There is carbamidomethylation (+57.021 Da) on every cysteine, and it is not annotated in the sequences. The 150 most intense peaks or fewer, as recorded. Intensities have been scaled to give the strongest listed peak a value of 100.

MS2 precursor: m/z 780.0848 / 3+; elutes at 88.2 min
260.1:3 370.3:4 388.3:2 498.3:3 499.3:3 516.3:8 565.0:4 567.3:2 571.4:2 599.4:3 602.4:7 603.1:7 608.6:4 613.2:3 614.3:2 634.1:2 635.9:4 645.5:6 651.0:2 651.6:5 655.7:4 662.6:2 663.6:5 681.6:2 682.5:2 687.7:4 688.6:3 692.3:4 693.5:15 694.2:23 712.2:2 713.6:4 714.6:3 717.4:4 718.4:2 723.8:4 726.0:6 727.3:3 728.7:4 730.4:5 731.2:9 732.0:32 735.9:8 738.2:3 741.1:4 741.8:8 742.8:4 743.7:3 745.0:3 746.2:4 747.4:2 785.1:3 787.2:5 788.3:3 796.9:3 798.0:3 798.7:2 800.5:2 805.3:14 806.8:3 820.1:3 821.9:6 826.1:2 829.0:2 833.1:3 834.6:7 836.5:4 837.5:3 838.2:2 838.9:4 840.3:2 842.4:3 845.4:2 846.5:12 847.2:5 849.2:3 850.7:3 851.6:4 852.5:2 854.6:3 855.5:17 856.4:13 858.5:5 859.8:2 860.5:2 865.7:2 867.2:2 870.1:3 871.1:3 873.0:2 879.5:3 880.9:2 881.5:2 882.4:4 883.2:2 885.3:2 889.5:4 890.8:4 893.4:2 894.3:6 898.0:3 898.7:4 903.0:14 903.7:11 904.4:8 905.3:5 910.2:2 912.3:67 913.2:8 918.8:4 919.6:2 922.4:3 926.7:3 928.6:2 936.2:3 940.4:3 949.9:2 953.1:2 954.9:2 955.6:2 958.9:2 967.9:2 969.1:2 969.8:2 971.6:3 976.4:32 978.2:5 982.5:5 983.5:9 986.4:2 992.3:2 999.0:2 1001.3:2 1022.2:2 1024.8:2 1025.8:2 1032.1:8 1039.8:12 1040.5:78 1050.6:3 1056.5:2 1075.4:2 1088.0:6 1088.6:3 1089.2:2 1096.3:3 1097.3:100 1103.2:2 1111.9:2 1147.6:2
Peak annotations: y2 +IQ = 260.1; y3 +Q = 388.3; y4 +Q = 516.3; y6 +TI = 730.4; y20+++ = 741.8; b15++ = 805.3; b16++ +T = 855.5; b17++ +I = 912.3; b18++ +Q = 976.4; b19++ +Q = 1040.5; y20-H2O+++ = 735.9; b16-H2O++ = 846.5; b17-H2O++ = 903.0
Sequence: DPKSATILIHGPNTYTIQQIQ, confident, 99%
Elemental formula: C104H168N28O33
Calculated monoisotopic mass: 2337.2329 Da
Precursor error: -0.1 ppm
Share of listed intensity explained: 30%
Cleavages seen: 6 of 20
Protein: T-complex protein 1 subunit zeta (cct6, O94515)
Location: 367-387
Taxon: Schizosaccharomyces pombe
Measured neutral mass: 2337.233 Da
Order taken from the database: P2-Y15, I20-Q21

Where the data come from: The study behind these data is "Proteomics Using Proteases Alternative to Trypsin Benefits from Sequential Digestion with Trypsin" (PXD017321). The sample originates from Schizosaccharomyces pombe OY26. Recorded for this sample: strain: oy26; material: whole cell lysate; extract: in-gel digest with AspN. The digestion used Asp-N. Note that the data were acquired on LTQ Orbitrap Elite with CID fragmentation. Fragments were measured at unit resolution, so match them within 0.5 m/z.